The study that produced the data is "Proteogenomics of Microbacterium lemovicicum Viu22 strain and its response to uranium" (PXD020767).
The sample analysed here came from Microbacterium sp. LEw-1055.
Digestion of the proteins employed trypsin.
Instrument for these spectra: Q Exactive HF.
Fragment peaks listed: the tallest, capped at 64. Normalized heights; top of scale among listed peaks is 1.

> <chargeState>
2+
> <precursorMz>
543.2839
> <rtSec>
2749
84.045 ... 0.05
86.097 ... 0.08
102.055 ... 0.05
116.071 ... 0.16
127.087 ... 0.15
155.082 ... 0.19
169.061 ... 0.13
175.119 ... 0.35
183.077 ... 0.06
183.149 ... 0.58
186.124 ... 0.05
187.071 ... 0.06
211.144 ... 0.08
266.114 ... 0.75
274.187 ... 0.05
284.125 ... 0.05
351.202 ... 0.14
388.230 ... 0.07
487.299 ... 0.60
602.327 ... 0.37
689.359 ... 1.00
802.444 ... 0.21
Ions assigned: 175.12 [y1], 274.19 [y2], 388.23 [y3], 487.30 [y4], 602.33 [y5], 689.36 [y6], 802.44 [y7], 187.07 [b2], 284.13 [b3], 169.06 [b2-H2O], 266.11 [b3-H2O], 102.06 [a1], 127.09 [internal GP-CO], 155.08 [internal GP], 183.15 [internal PL-CO], 211.14 [internal PL], 84.05 [imm(E-H2O)], 86.10 [imm(L/I)]
Top hit: EGPLSDVNVR
Chance of being right: 0.99
Next best: -
Mods: none | Monoisotopic mass: 1084.5513 Da | Bonds covered: 8 of 9 | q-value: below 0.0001